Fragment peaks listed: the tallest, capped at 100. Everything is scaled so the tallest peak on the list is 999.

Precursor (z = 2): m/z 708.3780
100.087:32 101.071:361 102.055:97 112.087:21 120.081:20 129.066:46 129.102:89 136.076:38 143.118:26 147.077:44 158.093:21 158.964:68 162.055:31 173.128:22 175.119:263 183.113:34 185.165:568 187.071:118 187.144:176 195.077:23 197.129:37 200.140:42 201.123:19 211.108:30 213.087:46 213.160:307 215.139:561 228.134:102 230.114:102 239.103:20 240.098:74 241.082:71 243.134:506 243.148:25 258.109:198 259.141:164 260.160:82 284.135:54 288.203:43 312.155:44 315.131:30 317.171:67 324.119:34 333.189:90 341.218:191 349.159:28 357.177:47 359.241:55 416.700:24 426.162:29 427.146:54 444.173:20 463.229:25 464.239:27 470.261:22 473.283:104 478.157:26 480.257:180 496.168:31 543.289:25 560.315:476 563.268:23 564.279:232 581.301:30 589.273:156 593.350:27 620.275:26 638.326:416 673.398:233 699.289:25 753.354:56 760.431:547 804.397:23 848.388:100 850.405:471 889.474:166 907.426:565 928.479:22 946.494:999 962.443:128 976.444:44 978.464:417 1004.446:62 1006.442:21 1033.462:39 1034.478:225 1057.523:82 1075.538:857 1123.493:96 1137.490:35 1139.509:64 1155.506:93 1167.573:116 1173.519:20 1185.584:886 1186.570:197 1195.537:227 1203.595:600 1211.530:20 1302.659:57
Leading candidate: IVQEGESISNAIR
Match probability: 0.99
Molecular formula: C59H102N18O22; Precursor neutral mass: 1414.741 Da; Residues whose order the peaks leave open: none
Annotated peaks: y1 175.12 | y2 288.20 | y3 359.24 | y4 473.28 | y5 560.32 | y6 673.40 | y7 760.43 | y8 889.47 | y9 946.49 | y10 1075.54 | y11 1203.60 | y12 1302.66 | b2 213.16 | b3 341.22 | b4 470.26 | b10 1057.52 | y1-NH3 158.09 | y5-NH3 543.29 | y9-H2O 928.48 | y11-H2O 1185.58 | y11-NH3 1186.57 | a2 185.17 | int SI-CO 173.13 | int SI-H2O 183.11 | int EG 187.07 | int VQ-CO 200.14 | int SI 201.12 | int VQ 228.13 | int QE-CO 230.11 | int QE-H2O 240.10 | int QE 258.11 | int QEG 315.13 | int VQE 357.18 | int QEGE 444.17 | Q immonium 101.07 | E immonium 102.06 | R-NH3 immonium 112.09

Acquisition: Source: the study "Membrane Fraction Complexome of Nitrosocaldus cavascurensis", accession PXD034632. Organism(s): Candidatus Nitrosocaldus cavascurensis. Conditions of this sample: material: cell membrane fraction; medium: freshwater medium with 1 mM ammonium chloride and 1 mM pyruvate; setting: bioreactor batch culture at 68 °C, pH 7.0; extract: n-dodecyl-beta-D-maltoside solubilized membrane proteins, blue-native PAGE gel bands. The peptides result from digestion with trypsin. What were the spectra measured on? Q Exactive HF. Fragments with a clear isotope pattern were recalculated as singly charged ions.